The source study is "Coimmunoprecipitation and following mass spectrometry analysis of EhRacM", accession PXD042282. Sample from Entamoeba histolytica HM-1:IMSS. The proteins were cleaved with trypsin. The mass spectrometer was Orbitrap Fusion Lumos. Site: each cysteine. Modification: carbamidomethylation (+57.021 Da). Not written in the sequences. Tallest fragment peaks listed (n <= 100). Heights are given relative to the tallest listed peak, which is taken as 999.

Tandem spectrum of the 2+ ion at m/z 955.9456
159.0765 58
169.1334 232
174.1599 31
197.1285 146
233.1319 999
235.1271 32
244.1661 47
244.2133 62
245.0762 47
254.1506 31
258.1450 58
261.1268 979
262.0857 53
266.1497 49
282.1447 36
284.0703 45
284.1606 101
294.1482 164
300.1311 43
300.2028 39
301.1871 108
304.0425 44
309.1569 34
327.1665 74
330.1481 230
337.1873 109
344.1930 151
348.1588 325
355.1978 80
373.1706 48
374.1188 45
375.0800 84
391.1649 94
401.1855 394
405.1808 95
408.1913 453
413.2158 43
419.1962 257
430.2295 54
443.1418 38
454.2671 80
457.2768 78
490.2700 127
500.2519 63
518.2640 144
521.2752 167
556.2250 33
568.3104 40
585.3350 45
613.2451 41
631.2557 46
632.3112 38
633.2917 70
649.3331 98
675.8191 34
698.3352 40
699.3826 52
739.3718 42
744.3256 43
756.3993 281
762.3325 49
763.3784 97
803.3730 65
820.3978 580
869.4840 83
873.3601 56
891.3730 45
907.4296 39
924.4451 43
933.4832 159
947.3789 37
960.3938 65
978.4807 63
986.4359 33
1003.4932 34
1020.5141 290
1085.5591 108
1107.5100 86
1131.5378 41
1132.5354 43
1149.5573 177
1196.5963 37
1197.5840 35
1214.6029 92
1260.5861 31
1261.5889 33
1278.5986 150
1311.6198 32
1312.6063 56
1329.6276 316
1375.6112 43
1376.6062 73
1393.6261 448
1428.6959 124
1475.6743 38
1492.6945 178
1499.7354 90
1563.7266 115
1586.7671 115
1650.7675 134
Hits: {"M[Oxidation]LSAVDEESIGNQINM[Oxidation]K": "confident"}
Bond coverage: 14 of 16
Stretches of unproven order: M1-L2, M16-K17
Peak assignments: 233.1319 a2 | 261.1268 b2 | 820.3978 y7 | 408.1913 y3 | 1393.6261 y12 | 401.1855 b4-H2O | 348.1588 b3 | 1329.6276 y12-CH4SO | 1020.5141 y9 | 756.3993 y7-CH4SO | 419.1962 b4 | 330.1481 b3-H2O | 1492.6945 y13 | 1149.5573 y10 | 521.2752 y4 | 294.1482 y2 | 933.4832 y8 | 344.1930 y3-CH4SO | 1278.5986 y11 | 197.1285 b2-CH4SO | 518.2640 b5 | 1650.7675 y15 | 490.2700 a5 | 1428.6959 y13-CH4SO | 1563.7266 y14 | 1586.7671 y15-CH4SO | 1085.5591 y10-CH4SO | 284.1606 b3-CH4SO | 649.3331 y5 | 763.3784 y6 | 391.1649 y3-NH3 | 1214.6029 y11-CH4SO | 1499.7354 y14-CH4SO | 869.4840 y8-CH4SO | 355.1978 b4-CH4SO | 454.2671 b5-CH4SO | 457.2768 y4-CH4SO | 1376.6062 y12-NH3 | 633.2917 b6 | 803.3730 y7-NH3 | 960.3938 b9-H2O | 500.2519 b5-H2O | 258.1450 int. SAV | 159.0765 int. SA | 873.3601 b8-H2O | 262.0857 int. NM[Oxidation] | 699.3826 y6-CH4SO | 762.3325 b7 | 373.1706 int. SAVD | 245.0762 int. DE | 374.1188 int. DEE | 585.3350 y5-CH4SO | 891.3730 b8 | 744.3256 b7-H2O | 1375.6112 y12-H2O | 413.2158 int. IGNQ | 300.1311 int. GNQ | 1132.5354 y10-NH3 | 1131.5378 y10-H2O | 698.3352 b7-CH4SO | 632.3112 y5-NH3 | 1475.6743 y13-NH3 | 1003.4932 y9-NH3 | 1261.5889 y11-H2O M+1 | 1260.5861 y11-H2O